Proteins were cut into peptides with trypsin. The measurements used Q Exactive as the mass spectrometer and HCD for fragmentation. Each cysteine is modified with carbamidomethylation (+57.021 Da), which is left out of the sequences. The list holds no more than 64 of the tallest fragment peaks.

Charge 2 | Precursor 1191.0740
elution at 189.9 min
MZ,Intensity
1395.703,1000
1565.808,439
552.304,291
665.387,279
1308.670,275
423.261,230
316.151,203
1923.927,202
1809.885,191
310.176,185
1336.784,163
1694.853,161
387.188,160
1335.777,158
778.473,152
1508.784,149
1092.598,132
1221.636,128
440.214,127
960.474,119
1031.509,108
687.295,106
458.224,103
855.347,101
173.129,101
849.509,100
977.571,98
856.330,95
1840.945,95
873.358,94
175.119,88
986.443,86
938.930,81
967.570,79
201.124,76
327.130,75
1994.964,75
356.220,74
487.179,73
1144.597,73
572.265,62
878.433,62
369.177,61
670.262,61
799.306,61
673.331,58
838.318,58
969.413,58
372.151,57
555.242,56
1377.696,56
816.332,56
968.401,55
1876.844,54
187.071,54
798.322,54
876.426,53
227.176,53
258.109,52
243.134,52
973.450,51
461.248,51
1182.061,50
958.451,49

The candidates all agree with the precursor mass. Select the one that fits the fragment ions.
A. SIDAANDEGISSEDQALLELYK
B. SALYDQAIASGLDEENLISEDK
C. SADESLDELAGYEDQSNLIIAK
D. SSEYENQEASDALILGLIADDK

Option A.

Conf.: almost certain
What each peak is: 173.129 [a(2)] | 187.071 [internal-DA] | 201.124 [b(2)] | 227.176 [internal-LL] | 243.134 [internal-LE] | 258.109 [internal-DAA] | 310.176 [y(2)] | 316.151 [b(3)] | 356.220 [internal-LLE] | 369.177 [b(4)-H2O] | 372.151 [internal-DAAN] | 387.188 [b(4)] | 423.261 [y(3)] | 440.214 [b(5)-H2O] | 458.224 [b(5)] | 552.304 [y(4)] | 555.242 [b(6)-NH3] | 572.265 [b(6)] | 665.387 [y(5)] | 670.262 [b(7)-NH3] | 687.295 [b(7)] | 778.473 [y(6)] | 798.322 [b(8)-H2O] | 799.306 [b(8)-NH3] | 816.332 [b(8)] | 849.509 [y(7)] | 855.347 [b(9)-H2O] | 856.330 [b(9)-NH3] | 873.358 [b(9)] | 958.451 [a(10)] | 969.413 [b(10)-NH3] | 977.571 [y(8)] | 986.443 [b(10)] | 1092.598 [y(9)] | 1182.061 [prec-H2O^2] | 1221.636 [y(10)] | 1308.670 [y(11)] | 1377.696 [y(12)-H2O] | 1395.703 [y(12)] | 1508.784 [y(13)] | 1565.808 [y(14)] | 1694.853 [y(15)] | 1809.885 [y(16)] | 1923.927 [y(17)] | 1994.964 [y(18)]